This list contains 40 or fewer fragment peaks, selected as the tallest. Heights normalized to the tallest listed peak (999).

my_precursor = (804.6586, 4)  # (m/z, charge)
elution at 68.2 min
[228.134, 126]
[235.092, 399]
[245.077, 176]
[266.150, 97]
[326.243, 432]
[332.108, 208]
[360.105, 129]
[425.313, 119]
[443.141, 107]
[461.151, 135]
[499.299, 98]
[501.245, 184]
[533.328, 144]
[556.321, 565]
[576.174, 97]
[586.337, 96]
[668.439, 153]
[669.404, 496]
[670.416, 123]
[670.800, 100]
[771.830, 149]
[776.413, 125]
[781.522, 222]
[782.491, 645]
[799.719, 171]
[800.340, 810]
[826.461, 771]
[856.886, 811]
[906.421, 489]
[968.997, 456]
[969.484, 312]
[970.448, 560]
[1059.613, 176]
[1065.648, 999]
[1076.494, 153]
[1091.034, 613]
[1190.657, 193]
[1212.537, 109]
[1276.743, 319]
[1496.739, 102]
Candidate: SLYHPQSDHFQSDGIVQPNPSVLIGNPIR (confidence 90%)
Modifications: none; Chemical formula: C143H219N41O44; Calculated mass: 3214.6160 Da; Precursor mass error: -3.3 ppm; Intensity explained: 58%; Bond coverage: 13 of 28; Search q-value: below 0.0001; Source protein: Probable helicase with zinc finger domain (Helz, Q6DFV5); Residues: 1132-1160; Species: Mus musculus; Observed mass: 3214.605 Da; Order not fixed by the main ion series: S1-H4, P5-F10, S12-D13, P18-N19, P20-V22, N26-R29
Fragment ions: internal-VQ at 228.134, internal-VLI at 326.243, y4 at 499.299, b4 at 501.245, y10^2+ at 533.328, y5 at 556.321, y6 at 669.404, b11^2+ at 670.800, b13^2+ at 771.830, y7 at 782.491, b14^2+ at 800.340, b15^2+ at 856.886, b16^2+ at 906.421, b17^2+ at 970.448, y10 at 1065.648, b10 at 1212.537, y12 at 1276.743

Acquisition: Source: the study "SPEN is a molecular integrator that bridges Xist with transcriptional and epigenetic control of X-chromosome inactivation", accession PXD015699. This sample is of Mus musculus origin. Sample details: material: nuclear extract; extract: GFP-trap immunoprecipitate. enzyme=trypsin. Fragmentation: HCD; instrument: Q Exactive HF-X.